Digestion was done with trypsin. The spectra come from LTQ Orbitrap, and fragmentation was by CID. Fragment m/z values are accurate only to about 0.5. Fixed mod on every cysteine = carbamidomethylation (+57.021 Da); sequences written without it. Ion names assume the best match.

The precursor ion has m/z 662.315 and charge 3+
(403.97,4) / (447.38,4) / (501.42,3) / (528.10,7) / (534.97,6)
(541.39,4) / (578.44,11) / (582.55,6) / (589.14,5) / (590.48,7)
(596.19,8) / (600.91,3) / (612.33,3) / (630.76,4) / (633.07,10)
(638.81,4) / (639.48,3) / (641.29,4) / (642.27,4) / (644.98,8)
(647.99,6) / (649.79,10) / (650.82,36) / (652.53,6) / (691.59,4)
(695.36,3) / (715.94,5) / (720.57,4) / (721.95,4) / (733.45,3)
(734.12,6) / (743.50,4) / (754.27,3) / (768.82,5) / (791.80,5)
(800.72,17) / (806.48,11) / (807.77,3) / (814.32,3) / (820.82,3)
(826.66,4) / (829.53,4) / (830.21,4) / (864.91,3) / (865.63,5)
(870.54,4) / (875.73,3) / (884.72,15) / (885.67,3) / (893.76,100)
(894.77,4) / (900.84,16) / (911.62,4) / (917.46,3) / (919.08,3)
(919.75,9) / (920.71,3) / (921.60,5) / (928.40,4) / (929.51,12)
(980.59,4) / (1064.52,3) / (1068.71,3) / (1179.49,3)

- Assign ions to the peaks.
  [(447.38, "y4"), (578.44, "y5"), (806.48, "y7"), (921.60, "y8"), (800.72, "y13 2+"), (893.76, "y14 2+"), (596.19, "y14 3+"), (917.46, "b7"), (1064.52, "b8"), (1179.49, "b9"), (919.75, "b15 2+"), (884.72, "b14 2+ or y14-H2O 2+")]

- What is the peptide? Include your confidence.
  AQWCNKEFDDLMTKAK (confidence 99%)

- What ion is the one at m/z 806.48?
  mz=806.48; ion=y7; description=the last 7 residues (DLMTKAK), charge 1+

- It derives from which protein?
  DppA protein (dppA, Q9AE45, Rhizobium leguminosarum), residues 455 to 470; the same sequence is also encoded elsewhere (other genes: 2).